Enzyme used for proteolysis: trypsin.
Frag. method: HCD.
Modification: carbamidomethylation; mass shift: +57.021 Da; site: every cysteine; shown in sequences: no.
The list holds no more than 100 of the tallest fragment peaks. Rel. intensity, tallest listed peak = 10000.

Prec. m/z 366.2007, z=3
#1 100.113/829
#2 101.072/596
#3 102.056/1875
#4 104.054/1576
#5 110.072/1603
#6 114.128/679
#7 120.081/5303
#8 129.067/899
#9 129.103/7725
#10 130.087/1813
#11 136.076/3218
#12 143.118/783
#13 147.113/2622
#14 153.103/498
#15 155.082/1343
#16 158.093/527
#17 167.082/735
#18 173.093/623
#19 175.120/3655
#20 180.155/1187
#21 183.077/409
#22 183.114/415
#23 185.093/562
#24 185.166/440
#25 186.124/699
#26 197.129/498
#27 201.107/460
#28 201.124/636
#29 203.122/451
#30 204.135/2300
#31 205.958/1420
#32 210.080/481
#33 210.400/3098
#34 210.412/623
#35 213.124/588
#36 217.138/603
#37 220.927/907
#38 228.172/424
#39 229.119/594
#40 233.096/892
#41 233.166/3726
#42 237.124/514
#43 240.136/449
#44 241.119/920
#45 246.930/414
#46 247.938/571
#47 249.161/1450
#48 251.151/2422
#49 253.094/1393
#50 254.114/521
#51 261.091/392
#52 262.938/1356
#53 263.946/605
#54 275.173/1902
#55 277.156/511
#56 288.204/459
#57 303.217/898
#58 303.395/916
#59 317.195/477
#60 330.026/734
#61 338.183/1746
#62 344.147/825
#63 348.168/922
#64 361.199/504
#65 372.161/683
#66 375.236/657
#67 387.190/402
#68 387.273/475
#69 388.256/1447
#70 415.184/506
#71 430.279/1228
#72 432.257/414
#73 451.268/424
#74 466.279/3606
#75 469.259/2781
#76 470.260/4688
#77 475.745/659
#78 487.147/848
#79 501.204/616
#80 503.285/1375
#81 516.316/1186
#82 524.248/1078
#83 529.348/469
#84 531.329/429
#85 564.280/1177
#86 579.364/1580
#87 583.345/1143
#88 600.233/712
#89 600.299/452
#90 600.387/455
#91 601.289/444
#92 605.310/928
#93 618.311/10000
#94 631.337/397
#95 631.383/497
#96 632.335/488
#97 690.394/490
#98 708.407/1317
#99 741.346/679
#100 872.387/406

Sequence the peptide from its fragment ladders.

The 3+ precursor ion, m/z 366.2007, has neutral mass 1095.580 Da.

y ladder (C-terminus first), start = water + proton (19.018):
y1 147.113: +128.095 = K
y2 303.217: +156.104 = R
y3 466.279: +163.062 = Y
y4 579.364: +113.085 = L/I
y5 708.407: +129.043 = E
From the end of the y ladder to the whole peptide (MH+): 388.18 = residues left unassigned

What the steps support is (388.18 Da)ELYRK; they leave the rest open. L = Leu or Ile.

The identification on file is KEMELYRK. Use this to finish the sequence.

The gap of 388.18 is KEM, calculated 388.178.
Its calculated mass is 1095.575 Da, and the precursor gives 1095.580.

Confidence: firm
Labelled peaks:
102.056: imm(E)
104.054: imm(M)
129.103: y1-H2O
130.087: y1-NH3
136.076: imm(Y)
147.113: y1
240.136: b2-H2O
241.119: b2-NH3
303.217: y2
372.161: b3-NH3
466.279: y3
475.745: b7 2+
501.204: b4-NH3
579.364: y4
690.394: y5-H2O
708.407: y5